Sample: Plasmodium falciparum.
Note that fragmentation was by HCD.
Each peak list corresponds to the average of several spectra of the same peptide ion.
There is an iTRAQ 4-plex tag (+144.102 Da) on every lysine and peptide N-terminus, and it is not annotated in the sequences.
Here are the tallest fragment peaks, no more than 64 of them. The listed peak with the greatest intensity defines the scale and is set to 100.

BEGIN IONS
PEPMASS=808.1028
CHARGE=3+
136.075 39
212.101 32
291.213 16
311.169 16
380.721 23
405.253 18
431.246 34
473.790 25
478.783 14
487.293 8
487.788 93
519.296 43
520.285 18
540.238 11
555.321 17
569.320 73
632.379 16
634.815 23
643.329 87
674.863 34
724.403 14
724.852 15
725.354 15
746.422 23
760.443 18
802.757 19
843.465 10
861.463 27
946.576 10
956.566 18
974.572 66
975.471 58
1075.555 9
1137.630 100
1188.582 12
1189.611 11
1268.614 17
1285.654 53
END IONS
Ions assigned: 291.213 y1 +K | 405.253 y2 +N | 519.296 y3 +N | 632.379 y4 +I | 746.422 y5 +N | 1188.582 y9 | 1285.654 y10 +P | 643.329 y10^2 | 724.852 y11^2 +Y | 760.443 b4 | 380.721 b4^2 | 431.246 b5^2 +T | 974.572 b6 +I | 487.788 b6^2 | 1137.630 b7 +Y | 569.320 b7^2 | 674.863 b9^2 +PN | 724.403 b10^2 +V | 1268.614 y10-NH3 | 634.815 y10-NH3^2 | 843.465 b5-H2O | 956.566 b6-H2O | 478.783 b6-H2O^2 | 946.576 a6 | 212.101 internal PN | 311.169 internal PNV | 540.238 internal PNVND | 136.075 Y immonium | 725.354 y11^2 M+1
Top hit: DKLDTIYPNVNDNINNK
ID confidence: almost certain, 98%
Other possibilities: none
PTMs: only the fixed ones
Matched intensity: 83%
Stretches of unproven order: D1-D4, N11-D12